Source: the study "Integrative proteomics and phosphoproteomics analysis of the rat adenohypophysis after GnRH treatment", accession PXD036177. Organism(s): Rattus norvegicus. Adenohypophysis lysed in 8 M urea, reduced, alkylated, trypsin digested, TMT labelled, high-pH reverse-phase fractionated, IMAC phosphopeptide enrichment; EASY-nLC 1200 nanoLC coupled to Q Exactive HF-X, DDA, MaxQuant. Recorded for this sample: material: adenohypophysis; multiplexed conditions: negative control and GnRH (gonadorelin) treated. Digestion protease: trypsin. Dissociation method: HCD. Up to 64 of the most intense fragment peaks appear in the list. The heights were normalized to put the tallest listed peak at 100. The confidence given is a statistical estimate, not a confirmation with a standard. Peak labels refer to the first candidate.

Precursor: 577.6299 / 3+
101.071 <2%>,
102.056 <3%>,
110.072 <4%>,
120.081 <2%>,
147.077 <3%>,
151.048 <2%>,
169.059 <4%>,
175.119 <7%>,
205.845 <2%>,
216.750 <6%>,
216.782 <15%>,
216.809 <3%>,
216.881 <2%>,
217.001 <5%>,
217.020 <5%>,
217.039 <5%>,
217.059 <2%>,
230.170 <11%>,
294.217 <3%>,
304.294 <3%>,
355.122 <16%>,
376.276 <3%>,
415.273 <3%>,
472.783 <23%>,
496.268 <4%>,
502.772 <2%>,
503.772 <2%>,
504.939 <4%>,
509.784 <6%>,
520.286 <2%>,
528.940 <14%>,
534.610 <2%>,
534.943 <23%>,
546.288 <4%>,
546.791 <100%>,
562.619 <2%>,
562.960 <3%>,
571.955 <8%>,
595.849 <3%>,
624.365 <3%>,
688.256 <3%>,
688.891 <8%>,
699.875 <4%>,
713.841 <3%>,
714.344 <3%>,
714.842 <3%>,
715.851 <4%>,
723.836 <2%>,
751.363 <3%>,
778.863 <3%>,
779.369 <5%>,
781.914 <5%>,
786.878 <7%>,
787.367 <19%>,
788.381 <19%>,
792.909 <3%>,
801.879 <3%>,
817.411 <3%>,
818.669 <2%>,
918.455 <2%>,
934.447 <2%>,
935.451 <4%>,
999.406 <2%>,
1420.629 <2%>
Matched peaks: 147.077 -> y1; 355.122 -> y3; 688.256 -> y6; 294.217 -> b1^2; 415.273 -> b3^2; 472.783 -> b4^2; 595.849 -> b6^2; 624.365 -> b7^2; 688.891 -> b8^2; 792.909 -> b10^2; 571.955 -> precursor-17^3; 101.071 -> imm(Q); 102.056 -> imm(E); 120.081 -> imm(F); 230.170 -> whole tag
Ranking:
* (tmt)-K(tmt)QNDVFGEADQ with a sodium ion in place of a proton (+21.982 Da) (unlocalised) | 90%
From protein: Rab GDP dissociation inhibitor alpha (Gdi1, P50398); Taxon: Rattus norvegicus; Observed mass: 1729.868 Da